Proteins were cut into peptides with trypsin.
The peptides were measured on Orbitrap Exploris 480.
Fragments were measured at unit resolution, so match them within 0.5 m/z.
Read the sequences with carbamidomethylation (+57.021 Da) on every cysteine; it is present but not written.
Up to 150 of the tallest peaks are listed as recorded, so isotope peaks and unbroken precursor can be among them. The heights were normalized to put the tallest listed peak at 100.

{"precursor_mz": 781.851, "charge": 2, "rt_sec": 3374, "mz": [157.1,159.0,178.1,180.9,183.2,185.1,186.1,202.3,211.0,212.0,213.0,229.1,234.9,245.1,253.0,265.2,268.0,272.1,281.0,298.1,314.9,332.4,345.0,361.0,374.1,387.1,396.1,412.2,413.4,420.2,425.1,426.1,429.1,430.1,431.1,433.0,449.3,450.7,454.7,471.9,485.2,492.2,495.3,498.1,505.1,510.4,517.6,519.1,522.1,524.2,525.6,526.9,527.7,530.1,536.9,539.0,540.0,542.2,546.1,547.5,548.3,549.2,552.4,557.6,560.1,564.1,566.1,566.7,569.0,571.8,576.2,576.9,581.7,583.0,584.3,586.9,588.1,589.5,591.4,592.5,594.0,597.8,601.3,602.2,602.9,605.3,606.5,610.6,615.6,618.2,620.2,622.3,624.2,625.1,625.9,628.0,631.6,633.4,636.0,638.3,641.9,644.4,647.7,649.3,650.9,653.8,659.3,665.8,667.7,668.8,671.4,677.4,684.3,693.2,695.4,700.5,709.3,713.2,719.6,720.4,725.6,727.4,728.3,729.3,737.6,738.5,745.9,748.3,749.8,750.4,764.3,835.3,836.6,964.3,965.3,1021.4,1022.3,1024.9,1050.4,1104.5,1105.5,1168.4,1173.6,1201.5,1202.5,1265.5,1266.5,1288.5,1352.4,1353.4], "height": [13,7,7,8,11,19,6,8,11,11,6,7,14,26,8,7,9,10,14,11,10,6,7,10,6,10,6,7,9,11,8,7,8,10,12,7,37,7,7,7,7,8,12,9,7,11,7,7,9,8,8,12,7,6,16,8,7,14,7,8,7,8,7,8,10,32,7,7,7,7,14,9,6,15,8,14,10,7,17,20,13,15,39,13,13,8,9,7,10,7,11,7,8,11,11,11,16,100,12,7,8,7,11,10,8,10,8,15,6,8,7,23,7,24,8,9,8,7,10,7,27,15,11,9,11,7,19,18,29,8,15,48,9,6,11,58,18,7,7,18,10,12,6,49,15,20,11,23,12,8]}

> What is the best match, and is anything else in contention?
IPSPM(ox)GESAIDCNR (prob. 99%)

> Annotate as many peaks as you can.
633.4 (y11++); 1021.4 (y9); 835.3 (y7); 449.3 (y3); 564.1 (y4); 1265.5 (y11); 1022.3 (y9 isotope); 748.3 (y6); 542.2 (b5); 157.1 (y1-H2O); 1168.4 (y10); 431.1 (y3-H2O); 1352.4 (y12); 183.2 (a2); 1266.5 (y11 isotope); 298.1 (b3); 211.0 (b2); 272.1 (y2-NH3); 524.2 (b5-H2O); 1353.4 (y12 isotope); 546.1 (y4-H2O); 964.3 (y8)

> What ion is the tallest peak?
You are looking at y11++ at m/z 633.4, which corresponds to the last 11 residues (PMGESAIDCNR), charge 2+.

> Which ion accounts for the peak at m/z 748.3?
m/z 748.3: y6, the last 6 residues (AIDCNR), charge 1+.

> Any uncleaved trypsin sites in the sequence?
No missed cleavages.